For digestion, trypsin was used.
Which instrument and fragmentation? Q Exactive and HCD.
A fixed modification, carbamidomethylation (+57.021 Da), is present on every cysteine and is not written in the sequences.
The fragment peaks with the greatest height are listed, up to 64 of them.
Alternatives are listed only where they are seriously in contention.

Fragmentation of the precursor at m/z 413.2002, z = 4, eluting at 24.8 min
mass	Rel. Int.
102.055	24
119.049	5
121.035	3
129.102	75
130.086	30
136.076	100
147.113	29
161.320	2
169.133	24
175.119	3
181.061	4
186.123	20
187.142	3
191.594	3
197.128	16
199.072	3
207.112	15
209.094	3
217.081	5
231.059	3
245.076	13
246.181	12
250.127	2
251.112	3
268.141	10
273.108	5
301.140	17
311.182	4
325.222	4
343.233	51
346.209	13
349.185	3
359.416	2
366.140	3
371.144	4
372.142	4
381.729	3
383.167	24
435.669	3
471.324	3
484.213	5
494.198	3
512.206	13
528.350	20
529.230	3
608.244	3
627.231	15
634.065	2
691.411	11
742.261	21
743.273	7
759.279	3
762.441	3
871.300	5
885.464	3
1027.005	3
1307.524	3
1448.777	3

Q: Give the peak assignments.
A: y1 +K 147.113, y2 +V 246.181, y3 +P 343.233, y4 +K 471.324, y5 +G 528.350, y6 +Y 691.411, y6^2+ 346.209, y7 +A 762.441, y7^2+ 381.729, b4 529.230, b6 +DD 759.279, b11 1307.524, y1-H2O 129.102, y1-NH3 130.086, y3-H2O 325.222, b2-NH3 268.141, b3-NH3 383.167, b3-H2O^2+ 191.594, b4-NH3 512.206, b5-NH3 627.231, b6-NH3 742.261, b6-H2O^2+ 371.144, b7-NH3 871.300, b7-H2O^2+ 435.669, internal PV-CO 169.133, internal GK 186.123, internal PV 197.128, internal DE-CO 217.081, internal DD 231.059, internal DE 245.076, internal YGK 349.185, Imm-E 102.055, Imm-Y 136.076

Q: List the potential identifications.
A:
1) QRDEDDEAYGKPVK 0.99

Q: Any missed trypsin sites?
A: The enzyme failed to cut after R2, giving a count of 1.

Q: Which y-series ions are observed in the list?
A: y1, y2, y3, y4, y5, y6 and y7.

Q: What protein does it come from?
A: Choline transporter-like protein 4 (SLC44A4, Q53GD3), residues 5 to 18.